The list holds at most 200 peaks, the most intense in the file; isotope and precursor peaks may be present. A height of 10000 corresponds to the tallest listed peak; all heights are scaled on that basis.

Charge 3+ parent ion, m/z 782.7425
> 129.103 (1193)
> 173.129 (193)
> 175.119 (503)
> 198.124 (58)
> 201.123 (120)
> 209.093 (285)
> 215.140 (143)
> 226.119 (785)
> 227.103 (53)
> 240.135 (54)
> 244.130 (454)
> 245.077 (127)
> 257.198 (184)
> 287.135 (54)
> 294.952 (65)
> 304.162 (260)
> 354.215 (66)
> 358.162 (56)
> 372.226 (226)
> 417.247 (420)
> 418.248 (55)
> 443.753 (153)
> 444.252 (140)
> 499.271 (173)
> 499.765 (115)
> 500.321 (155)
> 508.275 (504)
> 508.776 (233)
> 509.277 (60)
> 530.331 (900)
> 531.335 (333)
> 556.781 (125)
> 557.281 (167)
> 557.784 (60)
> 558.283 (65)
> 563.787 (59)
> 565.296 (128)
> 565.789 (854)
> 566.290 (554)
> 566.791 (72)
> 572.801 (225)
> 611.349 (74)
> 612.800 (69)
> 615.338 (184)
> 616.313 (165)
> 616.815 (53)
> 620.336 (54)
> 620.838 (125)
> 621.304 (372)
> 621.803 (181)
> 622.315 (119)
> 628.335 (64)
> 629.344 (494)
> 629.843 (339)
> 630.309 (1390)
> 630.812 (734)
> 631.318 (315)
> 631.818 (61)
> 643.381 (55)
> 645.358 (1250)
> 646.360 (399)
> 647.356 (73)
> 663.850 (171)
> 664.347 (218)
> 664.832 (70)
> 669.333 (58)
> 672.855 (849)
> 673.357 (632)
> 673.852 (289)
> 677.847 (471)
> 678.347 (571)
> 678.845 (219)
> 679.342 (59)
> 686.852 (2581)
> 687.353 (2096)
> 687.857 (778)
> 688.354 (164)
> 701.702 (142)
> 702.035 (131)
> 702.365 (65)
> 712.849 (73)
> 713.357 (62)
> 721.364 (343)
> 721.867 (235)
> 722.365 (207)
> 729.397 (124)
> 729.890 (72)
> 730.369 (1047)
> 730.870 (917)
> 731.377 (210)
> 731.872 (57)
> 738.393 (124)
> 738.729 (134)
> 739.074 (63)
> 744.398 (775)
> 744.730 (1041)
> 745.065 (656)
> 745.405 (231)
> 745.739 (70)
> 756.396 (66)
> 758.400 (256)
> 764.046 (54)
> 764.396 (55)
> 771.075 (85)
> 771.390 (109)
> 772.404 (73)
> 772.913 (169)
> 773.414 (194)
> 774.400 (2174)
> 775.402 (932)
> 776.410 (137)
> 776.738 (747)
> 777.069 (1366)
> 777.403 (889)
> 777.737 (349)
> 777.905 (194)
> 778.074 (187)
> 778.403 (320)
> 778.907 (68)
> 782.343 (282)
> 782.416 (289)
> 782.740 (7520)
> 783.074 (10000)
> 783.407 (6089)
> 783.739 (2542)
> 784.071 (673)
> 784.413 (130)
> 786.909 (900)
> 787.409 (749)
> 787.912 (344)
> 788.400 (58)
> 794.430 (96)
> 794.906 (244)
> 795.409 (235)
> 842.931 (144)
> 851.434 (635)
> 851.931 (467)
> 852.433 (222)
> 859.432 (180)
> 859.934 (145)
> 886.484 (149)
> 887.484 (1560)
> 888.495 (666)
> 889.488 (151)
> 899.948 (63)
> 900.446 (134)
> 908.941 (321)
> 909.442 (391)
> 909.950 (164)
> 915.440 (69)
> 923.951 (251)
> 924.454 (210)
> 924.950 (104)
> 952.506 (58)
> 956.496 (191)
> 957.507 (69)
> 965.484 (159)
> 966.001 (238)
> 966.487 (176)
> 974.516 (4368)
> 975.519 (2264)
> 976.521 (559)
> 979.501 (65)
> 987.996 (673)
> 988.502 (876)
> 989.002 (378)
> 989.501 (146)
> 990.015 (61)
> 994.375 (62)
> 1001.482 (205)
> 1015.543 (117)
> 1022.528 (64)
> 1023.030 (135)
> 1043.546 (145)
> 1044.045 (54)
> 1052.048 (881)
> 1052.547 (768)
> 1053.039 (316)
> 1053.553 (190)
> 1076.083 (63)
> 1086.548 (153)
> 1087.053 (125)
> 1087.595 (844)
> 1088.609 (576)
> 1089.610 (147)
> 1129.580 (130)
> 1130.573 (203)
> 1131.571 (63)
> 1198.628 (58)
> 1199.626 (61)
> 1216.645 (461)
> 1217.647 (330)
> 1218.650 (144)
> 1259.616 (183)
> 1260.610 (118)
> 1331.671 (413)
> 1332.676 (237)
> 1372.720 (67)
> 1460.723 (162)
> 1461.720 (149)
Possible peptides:
* DKKKEEKEDEISLEDLIER, probability 0.99
Protein: Zinc finger CCCH domain-containing protein 15 (ZC3H15, Q8WU90); Residues: 220-238; Species: Homo sapiens; Measured neutral mass: 2345.206 Da
Annotated peaks:
- y1, 175.119
- y2, 304.162
- y3, 417.247
- y4, 530.331
- y5, 645.358
- y6, 774.400
- y7, 887.484
- y8, 974.516
- y9, 1087.595
- y10, 1216.645
- y11, 1331.671
- y12, 1460.723
- y13 2+, 794.906
- y14 2+, 859.432
- y15 2+, 923.951
- y16 2+, 987.996
- y17 2+, 1052.048
- y17 3+, 701.702
- y18 3+, 744.398
- b2, 244.130
- b3, 372.226
- b4, 500.321
- b6, 758.400
- b7 2+, 443.753
- b8, 1015.543
- b8 2+, 508.275
- b9, 1130.573
- b9 2+, 565.789
- b10, 1259.616
- b10 2+, 630.309
- b11 2+, 686.852
- b12 2+, 730.369
- b13 2+, 786.909
- b14 2+, 851.434
- b15 2+, 908.941
- b16 2+, 965.484
- b18 2+, 1086.548
- y2-NH3, 287.135
- y5-NH3, 628.335
- y6-H2O, 756.396
- y8-H2O, 956.496
- y10-H2O, 1198.628
- y10-NH3, 1199.626
- y15-NH3 2+, 915.440
- b2-H2O, 226.119
- b2-NH3, 227.103
- b3-H2O, 354.215
- b5-H2O, 611.349
- b8-H2O 2+, 499.271
- b8-NH3 2+, 499.765
- b9-H2O 2+, 556.781
- b9-NH3 2+, 557.281
- b10-H2O 2+, 621.304
- b11-H2O 2+, 677.847
- b12-H2O 2+, 721.364
- b15-H2O 2+, 899.948
- precursor-H2O 3+, 776.738
- precursor-NH3 3+, 777.069
- precursor 3+, 782.740
- internal-IS-CO, 173.129
- internal-IS, 201.123
- internal-ED, 245.077
- internal-KK, 257.198
- internal-DEI, 358.162
- y3 isotope, 418.248
- b7 2+ isotope, 444.252
- b8 2+ isotope, 508.776
- b8 2+ 2nd isotope, 509.277
- y4 isotope, 531.335
- b9-NH3 2+ isotope, 557.784
- b9-NH3 2+ 2nd isotope, 558.283
- b9 2+ isotope, 566.290
- b9 2+ 2nd isotope, 566.791
- b10-H2O 2+ isotope, 621.803
- b10 2+ isotope, 630.812
- b10 2+ 2nd isotope, 631.318
- b10 2+ 3rd isotope, 631.818
- y5 isotope, 646.360
- b11-H2O 2+ isotope, 678.347
- b11-H2O 2+ 2nd isotope, 678.845
- b11-H2O 2+ 3rd isotope, 679.342
- b11 2+ isotope, 687.353
- b11 2+ 2nd isotope, 687.857
- b11 2+ 3rd isotope, 688.354
- y17 3+ isotope, 702.035
- y17 3+ 2nd isotope, 702.365
- b12-H2O 2+ isotope, 721.867
- b12-H2O 2+ 2nd isotope, 722.365
- b12 2+ isotope, 730.870
- b12 2+ 2nd isotope, 731.377
- b12 2+ 3rd isotope, 731.872
- y18 3+ isotope, 744.730
- y18 3+ 2nd isotope, 745.065
- y18 3+ 3rd isotope, 745.405
- y6 isotope, 775.402
- y6 2nd isotope, 776.410
- precursor-NH3 3+ isotope, 777.403
- precursor-NH3 3+ 2nd isotope, 777.737
- precursor-NH3 3+ 3rd isotope, 778.074
- precursor 3+ isotope, 783.074
- precursor 3+ 2nd isotope, 783.407
- precursor 3+ 3rd isotope, 783.739
- b13 2+ isotope, 787.409
- b13 2+ 2nd isotope, 787.912
- y13 2+ isotope, 795.409
- b14 2+ isotope, 851.931
- b14 2+ 2nd isotope, 852.433
- y14 2+ isotope, 859.934
- y7 isotope, 888.495
- b15-H2O 2+ isotope, 900.446
- b15 2+ isotope, 909.442
- b15 2+ 2nd isotope, 909.950
- y15 2+ isotope, 924.454
- y15 2+ 2nd isotope, 924.950
- y8-H2O isotope, 957.507
- y8 isotope, 975.519
- y8 2nd isotope, 976.521
- y16 2+ isotope, 988.502
- y16 2+ 2nd isotope, 989.002
- y16 2+ 3rd isotope, 989.501
- y17 2+ isotope, 1052.547
- b18 2+ isotope, 1087.053
- b9 isotope, 1131.571
- y10 isotope, 1217.647
- y10 2nd isotope, 1218.650
- b10 isotope, 1260.610
- y11 isotope, 1332.676
- y12 isotope, 1461.720

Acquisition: The sample comes from Homo sapiens. Proteolysis was carried out with trypsin. The fragments were produced by HCD.